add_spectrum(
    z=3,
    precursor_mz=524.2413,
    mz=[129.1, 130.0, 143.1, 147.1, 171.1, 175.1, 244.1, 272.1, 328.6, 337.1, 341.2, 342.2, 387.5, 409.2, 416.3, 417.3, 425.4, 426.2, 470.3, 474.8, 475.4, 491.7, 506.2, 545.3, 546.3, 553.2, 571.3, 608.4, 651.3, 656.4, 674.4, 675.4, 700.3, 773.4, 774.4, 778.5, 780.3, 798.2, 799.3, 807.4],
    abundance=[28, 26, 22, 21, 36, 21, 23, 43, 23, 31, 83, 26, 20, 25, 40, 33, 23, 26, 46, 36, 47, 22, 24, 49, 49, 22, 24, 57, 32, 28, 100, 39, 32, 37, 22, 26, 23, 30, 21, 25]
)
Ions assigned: 147.1 (y1 +K); 416.3 (y3 +LR); 545.3 (y4 +E); 674.4 (y5 +E); 773.4 (y6 +V); 387.5 (y6++); 272.1 (b2 +RD); 798.2 (b6); 656.4 (y5-H2O); 341.2 (b3-H3PO4); 171.1 (b3-H3PO4++); 470.3 (b4-H3PO4); 571.3 (b5-H3PO4); 244.1 (a2); 129.1 (a1 or y1-H2O); 491.7 (p-H3PO4+++); 675.4 (y5 isotope); 774.4 (y6 isotope)
Candidate peptides:
1. RDS[+79.9663]ETEVEELRK (0.98)
Mods: phosphorylation on S3; Monoisotopic mass: 1569.7036 Da; Precursor mass error: -1.0 ppm; Bond coverage: 6 of 11; Organism: Mus musculus; Residues whose order the peaks leave open: R1-D2, S3-E6, L10-R11

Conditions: Sample source (organism): Mus musculus. The instrument was Orbitrap Fusion Lumos. Fragment m/z values are accurate only to about 0.5.